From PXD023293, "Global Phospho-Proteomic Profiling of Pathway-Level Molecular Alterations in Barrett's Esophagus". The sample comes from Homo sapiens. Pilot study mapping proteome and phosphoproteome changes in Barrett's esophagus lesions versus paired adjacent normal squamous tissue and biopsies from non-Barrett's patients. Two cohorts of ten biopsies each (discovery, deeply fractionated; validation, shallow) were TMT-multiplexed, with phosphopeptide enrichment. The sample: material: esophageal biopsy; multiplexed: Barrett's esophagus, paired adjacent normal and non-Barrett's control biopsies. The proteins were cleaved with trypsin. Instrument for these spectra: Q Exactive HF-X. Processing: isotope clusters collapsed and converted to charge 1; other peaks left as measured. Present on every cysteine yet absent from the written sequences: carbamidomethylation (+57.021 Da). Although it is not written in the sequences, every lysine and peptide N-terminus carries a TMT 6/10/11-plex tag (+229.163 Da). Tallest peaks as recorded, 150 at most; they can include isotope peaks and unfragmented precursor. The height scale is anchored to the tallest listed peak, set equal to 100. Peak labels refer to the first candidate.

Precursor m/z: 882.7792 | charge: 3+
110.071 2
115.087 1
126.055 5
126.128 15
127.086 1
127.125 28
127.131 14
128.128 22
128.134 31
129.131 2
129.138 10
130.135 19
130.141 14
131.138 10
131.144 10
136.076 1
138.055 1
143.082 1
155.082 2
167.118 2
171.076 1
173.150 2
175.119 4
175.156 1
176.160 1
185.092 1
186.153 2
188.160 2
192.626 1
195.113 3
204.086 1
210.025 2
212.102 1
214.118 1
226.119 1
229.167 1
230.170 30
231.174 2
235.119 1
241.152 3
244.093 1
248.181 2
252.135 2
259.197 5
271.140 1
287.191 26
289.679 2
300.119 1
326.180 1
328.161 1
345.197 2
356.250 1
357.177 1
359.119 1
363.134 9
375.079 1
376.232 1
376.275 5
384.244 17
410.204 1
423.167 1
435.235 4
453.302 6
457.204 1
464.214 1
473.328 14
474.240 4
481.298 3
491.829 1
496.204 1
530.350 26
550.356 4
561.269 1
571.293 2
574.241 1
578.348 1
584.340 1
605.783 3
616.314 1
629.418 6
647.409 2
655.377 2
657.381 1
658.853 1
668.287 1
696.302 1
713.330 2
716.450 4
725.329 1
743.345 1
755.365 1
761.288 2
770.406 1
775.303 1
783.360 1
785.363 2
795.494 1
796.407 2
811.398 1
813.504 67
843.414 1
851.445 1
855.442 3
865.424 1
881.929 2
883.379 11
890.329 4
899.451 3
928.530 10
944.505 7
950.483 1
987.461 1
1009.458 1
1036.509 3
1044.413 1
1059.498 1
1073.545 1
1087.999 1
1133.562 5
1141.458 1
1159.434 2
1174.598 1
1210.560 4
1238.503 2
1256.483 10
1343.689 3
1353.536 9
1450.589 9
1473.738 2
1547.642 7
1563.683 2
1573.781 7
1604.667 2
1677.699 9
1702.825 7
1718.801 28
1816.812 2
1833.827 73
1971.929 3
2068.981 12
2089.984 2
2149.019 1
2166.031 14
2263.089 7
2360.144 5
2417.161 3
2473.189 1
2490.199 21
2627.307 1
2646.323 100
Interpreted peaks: 126.128 is tag reporter | 127.086 is internal PG-CO | 127.125 is tag reporter | 127.131 is tag reporter | 128.128 is tag reporter | 128.134 is tag reporter | 129.131 is tag reporter | 129.138 is tag reporter | 130.135 is tag reporter | 130.141 is tag reporter | 131.138 is tag reporter | 131.144 is tag reporter | 155.082 is internal PG | 167.118 is internal PP-CO | 185.092 is internal PS | 195.113 is internal PP | 230.170 is whole tag | 231.174 is whole tag 13C | 244.093 is internal EN | 252.135 is internal PPG | 259.197 is a1 | 287.191 is b1 | 300.119 is internal DPS | 356.250 is a2 | 359.119 is internal DEN | 376.275 is y1 | 384.244 is b2 | 453.302 is a3 | 464.214 is internal PPPGD | 473.328 is y2 | 481.298 is b3 | 496.204 is internal PPGDE | 530.350 is y3 | 550.356 is a4 | 561.269 is internal PPPPGD | 578.348 is b4 | 629.418 is y4 | 716.450 is y5 | 795.494 is y6-H2O | 813.504 is y6 | 928.530 is y7 | 944.505 is b8 | 1009.458 is b17++ | 1073.545 is b9 | 1174.598 is y9 | 1343.689 is b11 | 1573.781 is y12 | 1702.825 is y13 | 1718.801 is b14 | 1816.812 is b15-NH3 | 1833.827 is b15 | 1971.929 is y16 | 2068.981 is y17 | 2149.019 is y18-NH3 | 2166.031 is y18 | 2263.089 is y19 | 2360.144 is y20 | 2646.323 is parent
First choice: GPPPPPGDENREMDDPSVGPK
Estimated probability: 0.99
Alternative assignments: none close
Elemental formula: C108[13C]8H182N28[15N]2O38S | Precursor error: -0.1 ppm | Explained intensity: 76% | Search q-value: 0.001 | Source protein: Splicing factor 3B subunit 2 (SF3B2, Q13435) | Protein positions: 248-268 | Stretches of unproven order: P6-D8, N10-R11, M13-D14